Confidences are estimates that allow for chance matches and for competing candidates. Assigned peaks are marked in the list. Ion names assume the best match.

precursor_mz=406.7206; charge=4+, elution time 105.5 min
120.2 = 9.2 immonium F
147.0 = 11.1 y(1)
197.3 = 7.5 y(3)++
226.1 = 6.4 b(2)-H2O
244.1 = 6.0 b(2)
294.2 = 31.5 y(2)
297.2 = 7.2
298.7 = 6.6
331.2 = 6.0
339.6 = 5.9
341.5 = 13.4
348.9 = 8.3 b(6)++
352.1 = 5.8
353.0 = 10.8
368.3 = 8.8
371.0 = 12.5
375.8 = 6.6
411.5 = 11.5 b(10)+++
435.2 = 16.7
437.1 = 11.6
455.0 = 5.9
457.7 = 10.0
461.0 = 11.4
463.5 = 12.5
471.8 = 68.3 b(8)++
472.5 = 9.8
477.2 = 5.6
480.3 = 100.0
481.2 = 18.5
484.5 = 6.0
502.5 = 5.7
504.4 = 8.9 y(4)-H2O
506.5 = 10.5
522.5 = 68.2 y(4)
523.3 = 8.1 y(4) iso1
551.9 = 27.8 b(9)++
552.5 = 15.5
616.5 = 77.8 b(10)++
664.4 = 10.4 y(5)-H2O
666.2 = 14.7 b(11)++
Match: KDPNKLVFC(cam)EVFK 99%
Molecular formula: C75H118N18O20S
Calculated mass: 1622.8490 Da
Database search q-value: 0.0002
Measured neutral mass: 1622.853 Da

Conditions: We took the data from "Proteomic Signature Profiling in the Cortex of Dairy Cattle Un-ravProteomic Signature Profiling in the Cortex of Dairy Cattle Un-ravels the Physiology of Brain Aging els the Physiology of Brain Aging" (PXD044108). Organism of origin: Bos taurus. Recorded for this sample: material: brain cortex; health: healthy; treatment: adult (7-12 years). Digestion: trypsin. Which instrument and fragmentation? LTQ Orbitrap and CID. Fragment masses are of low resolution, good to about 0.5 m/z.